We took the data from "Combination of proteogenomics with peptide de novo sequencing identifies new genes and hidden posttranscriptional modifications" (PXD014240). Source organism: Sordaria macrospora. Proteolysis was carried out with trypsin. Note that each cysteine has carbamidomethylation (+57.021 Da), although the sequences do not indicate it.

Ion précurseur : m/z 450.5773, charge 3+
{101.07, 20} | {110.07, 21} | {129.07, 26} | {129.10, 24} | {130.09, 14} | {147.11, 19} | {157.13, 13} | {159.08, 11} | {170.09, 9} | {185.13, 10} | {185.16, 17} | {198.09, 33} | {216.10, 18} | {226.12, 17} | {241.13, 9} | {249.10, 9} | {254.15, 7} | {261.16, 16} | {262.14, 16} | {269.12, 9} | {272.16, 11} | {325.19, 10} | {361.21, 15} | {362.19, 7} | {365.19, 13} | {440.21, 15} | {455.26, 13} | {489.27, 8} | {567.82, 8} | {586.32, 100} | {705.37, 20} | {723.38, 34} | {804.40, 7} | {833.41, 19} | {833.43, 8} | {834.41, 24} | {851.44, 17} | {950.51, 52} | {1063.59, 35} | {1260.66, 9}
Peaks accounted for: {"147.11": "y1 +K", "262.14": "y2 +D", "361.21": "y3 +V", "489.27": "y4 +Q", "586.32": "y5 +P", "723.38": "y6 +H", "362.19": "y6++", "851.44": "y7 +Q", "950.51": "y8 +V", "1063.59": "y9 +L", "567.82": "y10++ +A", "129.07": "b2 +AG", "216.10": "b3 +S", "129.10": "y1-H2O", "130.09": "y1-NH3", "705.37": "y6-H2O", "833.43": "y7-H2O", "834.41": "y7-NH3", "1260.66": "y12-H2O", "198.09": "b3-H2O", "269.12": "b4-H2O", "101.07": "a2", "157.13": "internal AL-CO", "159.08": "internal SA", "185.13": "internal AL", "226.12": "internal PQ", "254.15": "internal SAL-H2O", "272.16": "internal SAL", "325.19": "internal PQV", "365.19": "internal VQH", "440.21": "internal PQVD", "110.07": "immonium H"}
Likeliest peptide: AGSALVQHPQVDK
Chance of being right: 0.99
Matched intensity: 87%; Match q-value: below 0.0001; Protein: aldehyde dehydrogenase (NAD(+)) (SMACR_06449, A0A8S8ZH80); Protein's organism: Sordaria macrospora; Precursor neutral mass: 1348.710 Da; Cleavage: one end was not made by the enzyme; Order not shown by the fragments: A1-G2